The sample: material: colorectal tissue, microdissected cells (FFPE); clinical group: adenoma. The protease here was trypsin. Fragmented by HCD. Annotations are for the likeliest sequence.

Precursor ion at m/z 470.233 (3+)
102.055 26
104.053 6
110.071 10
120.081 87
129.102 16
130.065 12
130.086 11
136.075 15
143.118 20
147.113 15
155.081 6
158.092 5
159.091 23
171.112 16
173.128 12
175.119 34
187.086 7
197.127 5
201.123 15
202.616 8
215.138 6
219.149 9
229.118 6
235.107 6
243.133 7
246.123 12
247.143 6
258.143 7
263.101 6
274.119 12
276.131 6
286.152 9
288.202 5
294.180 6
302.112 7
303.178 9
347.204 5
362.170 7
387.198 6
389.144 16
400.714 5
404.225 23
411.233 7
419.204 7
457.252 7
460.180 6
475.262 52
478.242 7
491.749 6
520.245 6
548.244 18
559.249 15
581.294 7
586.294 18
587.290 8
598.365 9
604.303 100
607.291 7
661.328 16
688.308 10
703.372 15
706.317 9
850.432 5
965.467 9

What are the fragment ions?
175.119: y1 +R | 303.178: y2 +Q | 404.225: y3 +T | 202.616: y3++ | 475.262: y4 +A | 604.303: y5 +E | 703.372: y6 +V | 850.432: y7 +F | 965.467: y8 +D | 171.112: b2 +VA | 258.143: b3 +S | 559.249: b5 +WD | 706.317: b6 +F | 158.092: y1-NH3 | 286.152: y2-NH3 | 387.198: y3-NH3 | 457.252: y4-H2O | 586.294: y5-H2O | 688.308: b6-H2O | 143.118: a2 | 201.123: int. VE-CO | 219.149: int. FV-CO | 229.118: int. VE | 235.107: int. DF-CO | 246.123: int. SW-CO | 247.143: int. FV | 263.101: int. DF | 274.119: int. SW | 302.112: int. WD | 362.170: int. DFV | 389.144: int. SWD | 460.180: int. ASWD | 102.055: Imm-E | 120.081: Imm-F | 159.091: Imm-W

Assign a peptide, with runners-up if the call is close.
1) VASWDFVEATQR | 0.99

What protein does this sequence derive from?
Mediator of RNA polymerase II transcription subunit 13 (MED13, Q9UHV7), residues 410 to 421.

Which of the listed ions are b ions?
b2, b3, b5 and b6.

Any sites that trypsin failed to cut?
No missed cleavages.

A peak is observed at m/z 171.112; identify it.
Ion b2 is the peak at m/z 171.112: the first 2 residues (VA), charge 1+.